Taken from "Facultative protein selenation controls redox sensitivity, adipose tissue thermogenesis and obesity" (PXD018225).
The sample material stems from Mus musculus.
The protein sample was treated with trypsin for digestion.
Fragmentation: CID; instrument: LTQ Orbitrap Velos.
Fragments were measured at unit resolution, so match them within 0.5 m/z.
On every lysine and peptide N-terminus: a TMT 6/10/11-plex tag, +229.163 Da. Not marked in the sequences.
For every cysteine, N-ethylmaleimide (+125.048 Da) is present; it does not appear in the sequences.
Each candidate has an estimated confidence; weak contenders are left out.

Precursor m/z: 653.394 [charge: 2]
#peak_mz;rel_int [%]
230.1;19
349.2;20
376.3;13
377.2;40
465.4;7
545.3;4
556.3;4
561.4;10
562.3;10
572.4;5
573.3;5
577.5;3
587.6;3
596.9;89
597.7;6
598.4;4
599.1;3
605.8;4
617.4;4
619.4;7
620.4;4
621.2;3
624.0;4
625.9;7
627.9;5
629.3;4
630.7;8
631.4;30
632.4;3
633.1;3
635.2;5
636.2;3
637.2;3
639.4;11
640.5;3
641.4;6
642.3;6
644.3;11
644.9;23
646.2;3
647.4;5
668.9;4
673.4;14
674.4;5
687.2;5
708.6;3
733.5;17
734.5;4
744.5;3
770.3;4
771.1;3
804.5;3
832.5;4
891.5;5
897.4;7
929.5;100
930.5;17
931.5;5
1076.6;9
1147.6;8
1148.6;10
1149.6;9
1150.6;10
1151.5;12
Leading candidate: FPVNGWK
Match confidence: 0.99
Mods: only the fixed ones; Formula: C58[13C]8H98N12[15N]2O13; Theoretical neutral mass: 1304.7647 Da; Bond coverage: 6 of 6; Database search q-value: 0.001; Protein: Phosphatidylinositol-3-phosphate phosphatase MTMR1 (Mtmr1, Q9Z2C4); Organism: Mus musculus; Observed mass: 1304.773 Da; Order taken from the database: none
Peak annotations: a1 = 349.2, y1 = 376.3, b1 = 377.2, y6²⁺ = 465.4, y2 = 562.3, b3 = 573.3, y3 = 619.4, y3 13C = 620.4, p-H2O²⁺ = 644.3, y4 = 733.5, y4 13C = 734.5, b5 = 744.5, y5 = 832.5, y6 = 929.5, b6 = 930.5, b6 13C = 931.5